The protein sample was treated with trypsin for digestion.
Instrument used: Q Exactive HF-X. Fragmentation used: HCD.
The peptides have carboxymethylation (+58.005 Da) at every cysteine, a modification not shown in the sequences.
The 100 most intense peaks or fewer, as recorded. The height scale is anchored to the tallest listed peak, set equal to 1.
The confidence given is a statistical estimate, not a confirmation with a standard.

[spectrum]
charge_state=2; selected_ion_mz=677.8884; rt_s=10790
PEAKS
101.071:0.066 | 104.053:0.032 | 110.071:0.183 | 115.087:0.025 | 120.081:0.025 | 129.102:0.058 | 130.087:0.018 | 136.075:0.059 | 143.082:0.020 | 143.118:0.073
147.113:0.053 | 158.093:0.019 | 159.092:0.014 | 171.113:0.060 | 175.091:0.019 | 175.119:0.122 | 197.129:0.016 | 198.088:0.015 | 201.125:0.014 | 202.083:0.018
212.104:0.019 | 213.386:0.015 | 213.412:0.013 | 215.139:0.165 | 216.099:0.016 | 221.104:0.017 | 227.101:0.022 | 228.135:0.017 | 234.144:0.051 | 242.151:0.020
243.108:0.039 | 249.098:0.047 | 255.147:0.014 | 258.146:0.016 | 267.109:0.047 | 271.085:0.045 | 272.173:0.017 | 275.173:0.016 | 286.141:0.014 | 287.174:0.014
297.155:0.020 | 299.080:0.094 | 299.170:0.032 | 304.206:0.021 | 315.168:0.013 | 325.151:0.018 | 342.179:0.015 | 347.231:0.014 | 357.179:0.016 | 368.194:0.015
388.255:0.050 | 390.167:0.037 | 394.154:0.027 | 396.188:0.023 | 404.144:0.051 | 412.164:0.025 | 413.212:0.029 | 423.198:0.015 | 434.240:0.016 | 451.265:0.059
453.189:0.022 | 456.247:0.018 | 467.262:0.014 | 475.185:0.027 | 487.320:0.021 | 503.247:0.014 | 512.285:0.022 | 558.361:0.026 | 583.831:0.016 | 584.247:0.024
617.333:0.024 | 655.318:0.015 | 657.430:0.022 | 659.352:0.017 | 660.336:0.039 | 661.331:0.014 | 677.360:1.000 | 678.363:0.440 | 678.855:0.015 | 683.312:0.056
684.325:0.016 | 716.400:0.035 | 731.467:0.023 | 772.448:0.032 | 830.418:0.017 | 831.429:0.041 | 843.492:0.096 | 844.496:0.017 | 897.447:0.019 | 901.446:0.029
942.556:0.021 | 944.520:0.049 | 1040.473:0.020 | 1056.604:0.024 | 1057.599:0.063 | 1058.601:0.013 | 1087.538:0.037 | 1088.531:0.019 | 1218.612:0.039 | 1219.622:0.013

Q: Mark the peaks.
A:
101.07	immonium Q
129.10	y1-H2O
130.09	y1-NH3
143.12	a2
147.11	y1
171.11	b2
258.15	y2-NH3
275.17	y2
286.14	internal VAD
299.17	b3
342.18	internal VQN
357.18	internal ADVA
388.26	y3
396.19	b4-NH3
413.21	b4
487.32	y4
512.29	b5
558.36	y5
583.83	y11-H2O^2
657.43	y6
772.45	y7
843.49	y8
844.50	y8 isotope
942.56	y9
1056.60	y10

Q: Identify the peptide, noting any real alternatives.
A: AVQNVADVAVLQK
Probability correct: 0.99
Alternatives: none in contention

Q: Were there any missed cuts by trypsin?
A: Count: 0.

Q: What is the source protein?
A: Cytoplasmic dynein 1 heavy chain 1 (Dync1h1, Q9JHU4, Mus musculus), residues 18 to 30 (other genes whose proteins hold it: 2).